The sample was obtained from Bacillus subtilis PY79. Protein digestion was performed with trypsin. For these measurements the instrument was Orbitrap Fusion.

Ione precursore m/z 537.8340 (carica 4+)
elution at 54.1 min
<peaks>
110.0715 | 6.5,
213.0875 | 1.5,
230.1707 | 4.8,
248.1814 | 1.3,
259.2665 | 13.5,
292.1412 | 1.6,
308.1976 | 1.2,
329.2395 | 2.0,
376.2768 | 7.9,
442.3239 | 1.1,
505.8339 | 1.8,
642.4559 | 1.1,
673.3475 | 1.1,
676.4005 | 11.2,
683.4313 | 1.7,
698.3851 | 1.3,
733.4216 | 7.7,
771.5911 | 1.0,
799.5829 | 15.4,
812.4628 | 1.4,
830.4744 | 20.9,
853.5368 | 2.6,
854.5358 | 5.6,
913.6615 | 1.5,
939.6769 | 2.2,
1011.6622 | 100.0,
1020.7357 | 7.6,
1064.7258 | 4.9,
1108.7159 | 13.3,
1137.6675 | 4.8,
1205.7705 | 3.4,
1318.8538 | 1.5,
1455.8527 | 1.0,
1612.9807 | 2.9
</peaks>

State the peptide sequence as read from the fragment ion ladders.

With a charge of 4+, the precursor at m/z 537.8340 amounts to 2147.307 Da as a neutral molecule.

y series, C-terminal residue first, counted from water plus a proton (19.018):
y1 376.2768: +357.2590 = K(+229.16)
y3 676.4005: +300.1237 = tentatively H + Y, or N + W, order unknown
y4 733.4216: +57.0211 = G
y5 830.4744: +97.0528 = P
y? 1137.6675: +307.1931 = an open gap
Spacing between the final y ion and MH+: 1010.65 = an open gap

Here is the b series, read from the N-terminus and starting from a proton (1.007):
b1 329.2395: +328.2322 = V with the terminal +229.16
b2 442.3239: +113.0844 = L/I
b3 799.5829: +357.2590 = K(+229.16)
b5 1011.6622: +212.0793 = tentatively D + P, order unknown
b6 1108.7159: +97.0537 = P
b7 1205.7705: +97.0546 = P
b8 1318.8538: +113.0833 = L/I

What the steps support is (tmt)-VLK(tmt)[gap 212.0793]PPLPG[gap 300.1237]K(tmt); they leave the rest open. Each L may be isoleucine.

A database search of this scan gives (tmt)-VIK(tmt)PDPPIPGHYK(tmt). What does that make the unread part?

PD accounts for the 212.0793 gap (calc. 212.080).
HY accounts for the 300.1237 gap (calc. 300.122).
The peptide's calculated mass is 2147.308 Da.

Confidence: firm
Ions assigned: 110.0715 = imm. H, 213.0875 = internal PD, 230.1707 = intact tag, 292.1412 = internal PGH, 308.1976 = internal PPI, 329.2395 = b1, 376.2768 = y1, 442.3239 = b2, 676.4005 = y3, 683.4313 = internal IK(tmt)PD, 733.4216 = y4, 771.5911 = a3, 799.5829 = b3, 830.4744 = y5, 1011.6622 = b5, 1108.7159 = b6, 1137.6675 = y8, 1205.7705 = b7, 1318.8538 = b8